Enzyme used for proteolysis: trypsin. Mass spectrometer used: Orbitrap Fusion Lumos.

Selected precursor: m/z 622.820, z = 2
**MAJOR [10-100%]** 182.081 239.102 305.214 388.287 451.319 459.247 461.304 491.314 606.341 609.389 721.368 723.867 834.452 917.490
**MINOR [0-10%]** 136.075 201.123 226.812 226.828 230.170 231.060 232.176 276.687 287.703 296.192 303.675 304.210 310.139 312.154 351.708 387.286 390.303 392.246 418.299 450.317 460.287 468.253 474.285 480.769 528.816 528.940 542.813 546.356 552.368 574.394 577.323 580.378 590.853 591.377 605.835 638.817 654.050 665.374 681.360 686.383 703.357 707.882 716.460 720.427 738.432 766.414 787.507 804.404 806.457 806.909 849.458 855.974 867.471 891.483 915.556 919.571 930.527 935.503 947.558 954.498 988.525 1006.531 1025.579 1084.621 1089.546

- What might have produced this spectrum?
  (tmtpro)-SVDDLTAGY
Assignment confidence: 0.99

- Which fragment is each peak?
  imm. Y = 136.08 | y1 = 182.08 | y2 = 239.10 | whole tag = 305.21 | y3 = 310.14 | b1 = 392.25 | b2 = 491.31 | b3 = 606.34 | b4-H2O = 703.36 | b4 = 721.37 | a5 = 806.46 | b5 = 834.45 | b6-H2O = 917.49 | b6 = 935.50 | b7-H2O = 988.53 | b7 = 1006.53

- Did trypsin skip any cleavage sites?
  The peptide contains none.

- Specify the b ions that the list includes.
  b1, b2, b3, b4, b5, b6 and b7.

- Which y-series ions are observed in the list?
  y1, y2 and y3.

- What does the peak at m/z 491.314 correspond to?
  The ion b2 accounts for m/z 491.314: the first 2 residues (SV), charge 1+.